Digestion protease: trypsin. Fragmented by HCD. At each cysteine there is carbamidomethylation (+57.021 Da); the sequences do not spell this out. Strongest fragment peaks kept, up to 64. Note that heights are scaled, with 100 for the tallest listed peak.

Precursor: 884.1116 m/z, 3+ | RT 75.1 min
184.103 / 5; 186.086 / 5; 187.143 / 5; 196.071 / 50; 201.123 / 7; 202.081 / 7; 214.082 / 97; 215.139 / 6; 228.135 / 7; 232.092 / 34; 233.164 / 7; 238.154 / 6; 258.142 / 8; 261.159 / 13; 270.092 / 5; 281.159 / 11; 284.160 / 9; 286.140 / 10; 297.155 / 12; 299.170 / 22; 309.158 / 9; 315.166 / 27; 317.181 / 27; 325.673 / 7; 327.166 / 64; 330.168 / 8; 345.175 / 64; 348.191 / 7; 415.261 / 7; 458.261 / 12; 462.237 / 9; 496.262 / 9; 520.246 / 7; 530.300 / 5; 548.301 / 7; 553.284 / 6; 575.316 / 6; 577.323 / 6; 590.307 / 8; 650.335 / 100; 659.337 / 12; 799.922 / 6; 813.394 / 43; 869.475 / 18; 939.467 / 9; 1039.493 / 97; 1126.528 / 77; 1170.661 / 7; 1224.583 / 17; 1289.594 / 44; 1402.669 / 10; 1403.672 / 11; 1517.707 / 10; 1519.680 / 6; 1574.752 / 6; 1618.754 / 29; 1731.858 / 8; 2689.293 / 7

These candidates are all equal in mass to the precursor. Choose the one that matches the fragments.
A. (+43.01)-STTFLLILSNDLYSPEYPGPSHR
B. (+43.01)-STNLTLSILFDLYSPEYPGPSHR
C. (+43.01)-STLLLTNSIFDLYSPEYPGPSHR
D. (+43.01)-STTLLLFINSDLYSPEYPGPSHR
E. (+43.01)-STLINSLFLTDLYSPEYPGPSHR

Answer E: (+43.01)-STLINSLFLTDLYSPEYPGPSHR. Matched b and y ions per candidate: 12 for A, 12 for B, 14 for C, 12 for D and 17 for E.

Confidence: 0.99
Identified fragments:
ion	m/z
y(4)	496.262
y(5)	553.284
y(6)	650.335
y(6)++	325.673
y(7)	813.394
y(9)	1039.493
y(9)++	520.246
y(10)	1126.528
y(11)	1289.594
y(12)	1402.669
y(13)	1517.707
y(14)	1618.754
y(15)	1731.858
b(2)	232.092
b(3)	345.175
b(4)	458.261
b(6)	659.337
b(2)-H2O	214.082
b(3)-H2O	327.166
a(3)	317.181
internal-TL-CO	187.143
internal-SL	201.123
internal-NS	202.081
internal-TL	215.139
internal-IN	228.135
internal-LF-CO	233.164
internal-LF	261.159
internal-INS-H2O	297.155
internal-INS	315.166
internal-LTD	330.168
internal-SLF	348.191
internal-NSLF	462.237
y(12) isotope	1403.672